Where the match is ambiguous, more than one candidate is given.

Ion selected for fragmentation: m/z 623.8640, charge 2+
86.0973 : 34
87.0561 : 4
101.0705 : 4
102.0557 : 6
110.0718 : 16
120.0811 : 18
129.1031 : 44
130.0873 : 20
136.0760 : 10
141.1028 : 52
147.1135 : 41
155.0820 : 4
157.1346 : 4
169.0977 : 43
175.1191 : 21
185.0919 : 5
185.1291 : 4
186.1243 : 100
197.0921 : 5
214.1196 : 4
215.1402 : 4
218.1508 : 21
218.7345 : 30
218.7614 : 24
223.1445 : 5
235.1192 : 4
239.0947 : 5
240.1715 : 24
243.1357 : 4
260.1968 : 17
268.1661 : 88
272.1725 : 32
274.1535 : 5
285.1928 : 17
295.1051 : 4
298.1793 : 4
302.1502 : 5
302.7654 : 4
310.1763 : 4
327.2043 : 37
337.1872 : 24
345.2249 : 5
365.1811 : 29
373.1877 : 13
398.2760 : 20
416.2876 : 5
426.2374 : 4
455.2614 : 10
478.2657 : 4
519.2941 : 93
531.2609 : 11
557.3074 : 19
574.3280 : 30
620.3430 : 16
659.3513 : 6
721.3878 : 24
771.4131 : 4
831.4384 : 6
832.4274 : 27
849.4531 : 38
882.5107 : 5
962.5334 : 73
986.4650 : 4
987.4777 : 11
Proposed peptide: VK[Carbamidomethyl]IQTTPGFAK
Probability correct: 75%
Other possibilities: none close
Marked peaks:
- 147.1135: y1 +K
- 218.1508: y2 +A
- 519.2941: y5 +PGF
- 620.3430: y6 +T
- 721.3878: y7 +T
- 849.4531: y8 +Q
- 962.5334: y9 +I
- 574.3280: y10++ +K[Carbamidomethyl]
- 285.1928: b2 +VK[Carbamidomethyl]
- 398.2760: b3 +I
- 882.5107: b8
- 129.1031: y1-H2O
- 130.0873: y1-NH3
- 831.4384: y8-H2O
- 832.4274: y8-NH3
- 268.1661: b2-NH3
- 155.0820: internal-PG
- 302.1502: internal-PGF
- 373.1877: internal-PGFA
- 86.0973: imm. L/I
- 101.0705: imm. Q
- 120.0811: imm. F

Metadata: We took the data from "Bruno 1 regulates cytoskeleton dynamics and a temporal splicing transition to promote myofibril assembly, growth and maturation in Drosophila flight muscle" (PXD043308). The sample was prepared from Drosophila melanogaster. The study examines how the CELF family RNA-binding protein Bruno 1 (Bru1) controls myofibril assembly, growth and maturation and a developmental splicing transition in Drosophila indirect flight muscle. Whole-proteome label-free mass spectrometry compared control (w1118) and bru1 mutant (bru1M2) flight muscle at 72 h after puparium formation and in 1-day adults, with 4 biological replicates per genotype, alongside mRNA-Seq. Recorded for this sample: material: flight muscle. Digestion protease: trypsin. These are HCD spectra acquired on Q Exactive HF.